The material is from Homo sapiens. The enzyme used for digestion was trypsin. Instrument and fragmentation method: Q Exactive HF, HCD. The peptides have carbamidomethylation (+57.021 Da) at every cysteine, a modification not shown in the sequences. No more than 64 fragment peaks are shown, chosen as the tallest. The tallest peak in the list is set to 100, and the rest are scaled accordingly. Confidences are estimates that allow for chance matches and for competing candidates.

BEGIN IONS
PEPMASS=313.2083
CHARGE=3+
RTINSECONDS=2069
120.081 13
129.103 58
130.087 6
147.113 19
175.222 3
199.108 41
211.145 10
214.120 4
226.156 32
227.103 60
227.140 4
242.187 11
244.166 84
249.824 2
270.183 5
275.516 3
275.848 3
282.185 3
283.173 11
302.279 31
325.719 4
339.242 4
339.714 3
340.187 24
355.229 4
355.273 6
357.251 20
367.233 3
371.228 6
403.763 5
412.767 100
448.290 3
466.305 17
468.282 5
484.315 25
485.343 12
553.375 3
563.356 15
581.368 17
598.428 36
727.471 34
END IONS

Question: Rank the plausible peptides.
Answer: LPEIKLPK, 0.99

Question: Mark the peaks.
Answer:
* 412.767 = y7 2+
* 244.166 = y2
* 227.103 = PE internal
* 129.103 = y1-H2O
* 199.108 = PE-CO internal
* 598.428 = y5
* 727.471 = y6
* 226.156 = y2-H2O
* 484.315 = EIKL internal
* 340.187 = b3
* 357.251 = y3
* 147.113 = y1
* 581.368 = b5
* 563.356 = b5-H2O
* 485.343 = y4
* 242.187 = IK internal
* 211.145 = b2
* 130.087 = y1-NH3
* 355.273 = IKL internal
* 371.228 = EIK internal
* 403.763 = y7-H2O 2+
* 468.282 = PEIK internal
* 339.242 = y3-H2O
* 227.140 = y2-NH3
* 553.375 = a5
* 275.516 = y7 3+